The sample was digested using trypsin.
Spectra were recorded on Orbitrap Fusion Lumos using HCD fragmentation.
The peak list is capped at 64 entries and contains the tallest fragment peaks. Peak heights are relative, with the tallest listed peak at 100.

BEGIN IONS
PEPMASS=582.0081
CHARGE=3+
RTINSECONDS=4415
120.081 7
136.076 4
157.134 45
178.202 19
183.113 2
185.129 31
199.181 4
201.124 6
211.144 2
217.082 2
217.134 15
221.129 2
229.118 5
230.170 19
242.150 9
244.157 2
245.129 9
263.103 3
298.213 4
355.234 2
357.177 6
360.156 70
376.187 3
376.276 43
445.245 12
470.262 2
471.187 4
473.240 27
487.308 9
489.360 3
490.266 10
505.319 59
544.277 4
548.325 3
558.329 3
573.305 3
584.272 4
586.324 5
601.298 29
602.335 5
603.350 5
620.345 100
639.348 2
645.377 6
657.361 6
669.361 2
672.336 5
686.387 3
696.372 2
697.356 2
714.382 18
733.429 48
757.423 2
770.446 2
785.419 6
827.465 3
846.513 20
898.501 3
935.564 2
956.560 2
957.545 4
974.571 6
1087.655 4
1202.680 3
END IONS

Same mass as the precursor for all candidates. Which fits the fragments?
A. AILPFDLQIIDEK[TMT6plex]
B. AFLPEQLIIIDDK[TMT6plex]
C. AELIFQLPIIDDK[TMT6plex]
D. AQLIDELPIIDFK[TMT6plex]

AILPFDLQIIDEK[TMT6plex], labeled A. Matched b and y ions per candidate: 13 for A, 1 for B, 1 for C and 1 for D.

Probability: 99%
Annotation:
m/z 120.08: imm(F)
m/z 157.13: a2
m/z 185.13: b2
m/z 201.12: internal-DL-CO
m/z 211.14: internal-LP
m/z 217.13: internal-PF-CO
m/z 229.12: internal-DL
m/z 230.17: intact tag
m/z 242.15: internal-LQ
m/z 244.16: y2-H2O²⁺
m/z 245.13: internal-PF
m/z 263.10: internal-FD
m/z 298.21: b3
m/z 355.23: internal-LQI
m/z 357.18: internal-DLQ
m/z 360.16: internal-PFD
m/z 376.19: internal-FDL
m/z 376.28: y1
m/z 470.26: internal-DLQI
m/z 473.24: internal-LPFD
m/z 487.31: y2-H2O
m/z 505.32: y2
m/z 558.33: y12³⁺
m/z 601.30: internal-PFDLQ
m/z 602.34: y3-H2O
m/z 620.35: y3
m/z 639.35: b6-H2O
m/z 657.36: b6
m/z 714.38: internal-PFDLQI
m/z 733.43: y4
m/z 770.45: b7
m/z 846.51: y5
m/z 898.50: b8
m/z 956.56: y6-H2O
m/z 957.55: y6-NH3
m/z 974.57: y6
m/z 1087.66: y7
m/z 1202.68: y8